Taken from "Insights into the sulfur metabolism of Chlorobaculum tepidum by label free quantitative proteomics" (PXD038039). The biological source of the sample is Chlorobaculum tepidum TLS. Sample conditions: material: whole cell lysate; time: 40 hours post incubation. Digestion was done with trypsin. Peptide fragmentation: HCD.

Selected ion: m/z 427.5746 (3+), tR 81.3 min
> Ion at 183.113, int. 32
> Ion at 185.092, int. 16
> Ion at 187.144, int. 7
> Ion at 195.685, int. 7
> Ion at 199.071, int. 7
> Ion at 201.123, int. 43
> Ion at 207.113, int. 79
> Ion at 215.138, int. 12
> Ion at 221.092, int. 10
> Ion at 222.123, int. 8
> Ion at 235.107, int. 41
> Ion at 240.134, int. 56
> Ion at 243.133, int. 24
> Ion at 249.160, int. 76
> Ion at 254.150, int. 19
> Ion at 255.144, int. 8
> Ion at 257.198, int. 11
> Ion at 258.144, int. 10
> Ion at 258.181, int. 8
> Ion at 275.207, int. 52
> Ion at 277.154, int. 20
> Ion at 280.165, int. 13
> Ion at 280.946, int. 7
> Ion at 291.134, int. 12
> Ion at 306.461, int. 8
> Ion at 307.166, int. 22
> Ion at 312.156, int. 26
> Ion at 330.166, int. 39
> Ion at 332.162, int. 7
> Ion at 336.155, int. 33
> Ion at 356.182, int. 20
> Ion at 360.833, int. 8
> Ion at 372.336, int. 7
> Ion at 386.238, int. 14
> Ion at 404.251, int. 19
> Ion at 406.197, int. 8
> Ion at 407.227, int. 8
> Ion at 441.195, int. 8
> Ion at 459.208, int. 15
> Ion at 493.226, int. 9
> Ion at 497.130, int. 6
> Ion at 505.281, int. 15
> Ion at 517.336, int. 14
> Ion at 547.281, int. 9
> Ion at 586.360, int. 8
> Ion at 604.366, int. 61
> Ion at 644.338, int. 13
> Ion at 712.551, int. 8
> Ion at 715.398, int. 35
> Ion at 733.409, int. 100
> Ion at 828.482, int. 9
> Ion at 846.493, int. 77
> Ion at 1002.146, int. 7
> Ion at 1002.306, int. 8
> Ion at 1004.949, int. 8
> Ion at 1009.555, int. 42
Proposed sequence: VTAYIESLEKK (99%)
Calculated monoisotopic mass: 1279.7024 Da; Bonds covered: 8 of 10; Taxon: Chlorobaculum tepidum; Stretches of unproven order: V1-T2
Assignments: y2 275.207, y3 404.251, y4 517.336, y5 604.366, y6 733.409, y7 846.493, y8 1009.555, y8++ 505.281, b2 201.123, y2-H2O 257.198, y2-NH3 258.181, y3-H2O 386.238, y5-H2O 586.360, y6-H2O 715.398, y7-H2O 828.482, b2-H2O 183.113, b3-H2O 254.150, int AY-CO 207.113, int IE-CO 215.138, int AY 235.107, int EK-H2O 240.134, int IE 243.133, int YI-CO 249.160, int EK 258.144, int YI 277.154, int IES-H2O 312.156, int IES 330.166, int TAY 336.155, int YIE 406.197, int ESLE 459.208, int YIES 493.226